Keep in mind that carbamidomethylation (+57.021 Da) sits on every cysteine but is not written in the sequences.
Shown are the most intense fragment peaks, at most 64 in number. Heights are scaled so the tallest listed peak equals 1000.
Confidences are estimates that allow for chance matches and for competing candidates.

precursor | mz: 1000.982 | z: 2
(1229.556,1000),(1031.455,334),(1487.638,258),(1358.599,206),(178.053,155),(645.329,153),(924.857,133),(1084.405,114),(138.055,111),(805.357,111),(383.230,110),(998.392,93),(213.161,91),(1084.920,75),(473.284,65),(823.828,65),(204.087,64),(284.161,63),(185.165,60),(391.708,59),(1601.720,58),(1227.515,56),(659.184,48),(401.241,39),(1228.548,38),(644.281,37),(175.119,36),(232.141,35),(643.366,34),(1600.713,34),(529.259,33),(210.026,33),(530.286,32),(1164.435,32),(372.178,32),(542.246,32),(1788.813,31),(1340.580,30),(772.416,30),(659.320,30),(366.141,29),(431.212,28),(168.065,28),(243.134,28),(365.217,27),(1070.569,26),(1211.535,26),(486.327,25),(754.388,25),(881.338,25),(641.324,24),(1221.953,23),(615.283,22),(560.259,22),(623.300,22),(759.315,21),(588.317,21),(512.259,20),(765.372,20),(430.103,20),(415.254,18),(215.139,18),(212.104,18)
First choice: VISTLEEPTPQ(+0.98)CPTSQGR (prob. 0.98)
Mods: deamidation on Q11
Elemental formula: C83H137N23O32S
Calculated monoisotopic mass: 1999.9521 Da
Intensity explained: 62%
Cleavages seen: 10 of 17
Taxon: Homo sapiens
Precursor neutral mass: 1999.949 Da
Marked peaks: y11 at 1229.56, y9 at 1031.46, y13 at 1487.64, y12 at 1358.60, y6 at 645.33, y7 at 805.36, b4-H2O at 383.23, b2 at 213.16, a2 at 185.17, y14 M+1 at 1601.72, b4 at 401.24, y1 at 175.12, y2 at 232.14, b6 at 643.37, y14 at 1600.71, int(LEE) at 372.18, y16 at 1788.81, y12-H2O at 1340.58, b7 at 772.42, int(STLE) at 431.21, int(LE) at 243.13, y11-H2O at 1211.54, b7-H2O at 754.39, y11++ at 615.28, int(ISTL) at 415.25, int(TL) at 215.14

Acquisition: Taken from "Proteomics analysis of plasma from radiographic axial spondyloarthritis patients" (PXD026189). The sample was sourced from Homo sapiens. Recorded for this sample: material: depleted plasma; treatment: adalimumab; clinical group: axial spondyloarthritis, non-responder. Digest: trypsin. Instrument used: Q Exactive HF.